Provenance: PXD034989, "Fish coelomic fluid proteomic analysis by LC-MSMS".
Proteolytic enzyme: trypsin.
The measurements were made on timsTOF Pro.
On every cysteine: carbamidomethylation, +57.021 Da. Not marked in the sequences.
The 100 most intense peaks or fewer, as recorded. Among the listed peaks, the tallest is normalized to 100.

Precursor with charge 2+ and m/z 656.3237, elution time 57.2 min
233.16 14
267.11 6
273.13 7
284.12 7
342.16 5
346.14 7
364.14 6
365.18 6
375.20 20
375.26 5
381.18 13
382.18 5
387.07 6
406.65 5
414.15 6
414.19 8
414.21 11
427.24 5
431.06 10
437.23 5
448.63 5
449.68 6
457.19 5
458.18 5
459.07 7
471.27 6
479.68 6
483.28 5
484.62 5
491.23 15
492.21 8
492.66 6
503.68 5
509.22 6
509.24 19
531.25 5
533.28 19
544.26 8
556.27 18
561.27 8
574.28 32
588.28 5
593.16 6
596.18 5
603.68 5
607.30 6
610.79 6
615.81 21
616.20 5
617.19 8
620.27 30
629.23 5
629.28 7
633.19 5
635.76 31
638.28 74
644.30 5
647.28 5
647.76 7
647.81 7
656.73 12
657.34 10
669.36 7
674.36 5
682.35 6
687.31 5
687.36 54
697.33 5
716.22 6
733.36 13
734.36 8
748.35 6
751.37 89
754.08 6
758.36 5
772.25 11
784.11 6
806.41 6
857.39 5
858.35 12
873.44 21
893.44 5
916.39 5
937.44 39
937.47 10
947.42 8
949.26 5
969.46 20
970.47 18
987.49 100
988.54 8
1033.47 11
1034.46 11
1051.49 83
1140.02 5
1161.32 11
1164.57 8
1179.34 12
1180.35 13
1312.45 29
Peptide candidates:
1. FINWIEQSM[Oxidation]K 99%
Theoretical neutral mass: 1310.6329 Da | Mass error: -0.0 ppm | Bond coverage: 7 of 9
Fragment ions: y3 at 381.18; y4 at 509.24; y5 at 638.28; y6 at 751.37; y7 at 937.44; y8 at 1051.49; y9 at 1164.57; b3 at 375.20; b4 at 561.27; b5 at 674.36; y4-H2O at 491.23; y4-NH3 at 492.21; y5-H2O at 620.27; y6-CH4SO at 687.36; y6-H2O at 733.36; y7-CH4SO at 873.44; y8-CH4SO at 987.49; y8-H2O at 1033.47; y8-NH3 at 1034.46; y9-NH3^2 at 574.28; b4-NH3 at 544.26; a2 at 233.16; precursor-NH3^2 at 647.81; internal-INW at 414.21; y3 iso1 at 382.18; y6-H2O iso1 at 734.36